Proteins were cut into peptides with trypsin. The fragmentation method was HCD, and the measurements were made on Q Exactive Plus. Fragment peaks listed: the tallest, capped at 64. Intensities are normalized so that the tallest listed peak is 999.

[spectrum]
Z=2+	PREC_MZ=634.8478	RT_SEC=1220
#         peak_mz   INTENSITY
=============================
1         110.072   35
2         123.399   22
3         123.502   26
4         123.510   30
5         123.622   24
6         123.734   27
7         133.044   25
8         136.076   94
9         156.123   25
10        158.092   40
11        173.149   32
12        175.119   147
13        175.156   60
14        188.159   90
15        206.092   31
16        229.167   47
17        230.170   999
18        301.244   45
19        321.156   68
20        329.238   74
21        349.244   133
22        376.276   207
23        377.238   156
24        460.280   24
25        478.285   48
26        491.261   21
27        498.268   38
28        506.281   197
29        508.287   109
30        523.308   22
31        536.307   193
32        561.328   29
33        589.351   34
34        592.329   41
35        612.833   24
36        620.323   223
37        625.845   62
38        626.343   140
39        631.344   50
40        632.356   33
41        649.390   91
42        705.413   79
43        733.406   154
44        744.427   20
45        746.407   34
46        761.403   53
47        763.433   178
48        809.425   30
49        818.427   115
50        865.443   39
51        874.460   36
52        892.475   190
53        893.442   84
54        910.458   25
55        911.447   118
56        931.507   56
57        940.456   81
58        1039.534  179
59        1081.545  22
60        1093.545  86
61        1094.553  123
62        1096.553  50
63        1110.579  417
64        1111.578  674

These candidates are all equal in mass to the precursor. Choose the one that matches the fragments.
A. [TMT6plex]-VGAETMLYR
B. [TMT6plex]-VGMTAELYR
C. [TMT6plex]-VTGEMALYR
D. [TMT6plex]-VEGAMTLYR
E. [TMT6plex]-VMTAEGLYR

Answer: E ([TMT6plex]-VMTAEGLYR). Number of matched b and y ions: 5 for A, 5 for B, 5 for C, 5 for D and 11 for E.

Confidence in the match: 99%
Ions assigned:
175.119: y1
508.287: y4
809.425: y7
940.456: y8
329.238: b1
460.280: b2
561.328: b3
632.356: b4
761.403: b5
818.427: b6
931.507: b7
158.092: y1-NH3
321.156: y2-NH3
491.261: y4-NH3
301.244: a1
733.406: a5
625.845: parent-H2O++
136.076: Y immonium
230.170: cleaved tag